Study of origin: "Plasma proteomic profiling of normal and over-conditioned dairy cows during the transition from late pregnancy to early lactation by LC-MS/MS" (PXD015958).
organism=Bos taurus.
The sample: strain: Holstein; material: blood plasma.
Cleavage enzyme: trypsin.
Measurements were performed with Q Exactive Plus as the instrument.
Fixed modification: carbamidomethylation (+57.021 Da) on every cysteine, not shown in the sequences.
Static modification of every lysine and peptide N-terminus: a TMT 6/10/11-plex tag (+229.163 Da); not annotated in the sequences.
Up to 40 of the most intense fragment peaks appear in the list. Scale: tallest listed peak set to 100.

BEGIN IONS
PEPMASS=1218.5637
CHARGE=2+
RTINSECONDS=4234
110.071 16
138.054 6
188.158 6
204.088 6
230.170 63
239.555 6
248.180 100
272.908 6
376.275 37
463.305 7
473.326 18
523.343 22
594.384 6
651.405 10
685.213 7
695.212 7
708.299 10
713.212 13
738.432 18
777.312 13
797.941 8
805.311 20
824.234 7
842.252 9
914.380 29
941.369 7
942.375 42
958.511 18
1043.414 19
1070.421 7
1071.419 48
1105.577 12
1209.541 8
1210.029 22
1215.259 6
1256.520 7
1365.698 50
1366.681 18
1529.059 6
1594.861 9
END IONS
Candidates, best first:
1. CACSN[Ammonia-loss]HEPYFGYSGAFK (leaning)
Precursor neutral mass: 2435.113 Da
Ion assignments:
* 376.275 = y1 +K
* 523.343 = y2 +F
* 594.384 = y3 +A
* 651.405 = y4 +G
* 738.432 = y5 +S
* 958.511 = y7 +GY
* 1105.577 = y8 +F
* 1365.698 = y10 +PY
* 708.299 = b4
* 805.311 = b5 +N[Ammonia-loss]
* 942.375 = b6 +H
* 1071.419 = b7 +E
* 914.380 = a6
* 1043.414 = a7
* 1209.541 = parent-H2O++
* 1210.029 = parent-NH3++
* 110.071 = imm(H)
* 230.170 = intact tag